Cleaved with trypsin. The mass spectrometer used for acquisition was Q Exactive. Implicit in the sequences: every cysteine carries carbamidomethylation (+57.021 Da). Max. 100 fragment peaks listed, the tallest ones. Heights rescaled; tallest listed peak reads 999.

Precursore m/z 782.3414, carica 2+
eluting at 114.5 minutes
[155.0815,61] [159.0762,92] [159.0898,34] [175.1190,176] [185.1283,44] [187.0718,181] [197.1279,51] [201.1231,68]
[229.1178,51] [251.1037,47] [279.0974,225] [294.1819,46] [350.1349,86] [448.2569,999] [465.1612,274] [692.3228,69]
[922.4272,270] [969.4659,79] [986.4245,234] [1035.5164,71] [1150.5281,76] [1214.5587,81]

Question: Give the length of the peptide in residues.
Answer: Length: 13 residues.

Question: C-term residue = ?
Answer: K, lysine.

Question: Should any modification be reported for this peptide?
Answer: Yes, report oxidation on M7.

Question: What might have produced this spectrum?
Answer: DAYDIFM(ox)EDPGFK (firm, 99%)

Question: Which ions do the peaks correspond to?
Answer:
y2 +FK	294.1819
y4 +PG	448.2569
y6 +ED	692.3228
y8 +FM(ox)	986.4245
b2 +DA	187.0718
b3 +Y	350.1349
b4 +D	465.1612
y8-64	922.4272
y9-64	1035.5164
a2	159.0762
int. PG	155.0815
int. DI-28	201.1231
int. DI	229.1178
int. YD-28	251.1037
int. YD	279.0974

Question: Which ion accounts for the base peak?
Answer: What appears at m/z 448.2569 is y4, namely the last 4 residues (PGFK), charge 1+.

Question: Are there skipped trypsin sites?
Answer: Count: 0.

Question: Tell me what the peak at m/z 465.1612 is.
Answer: The peak at m/z 465.1612 comes from b4, that is, the first 4 residues (DAYD), charge 1+.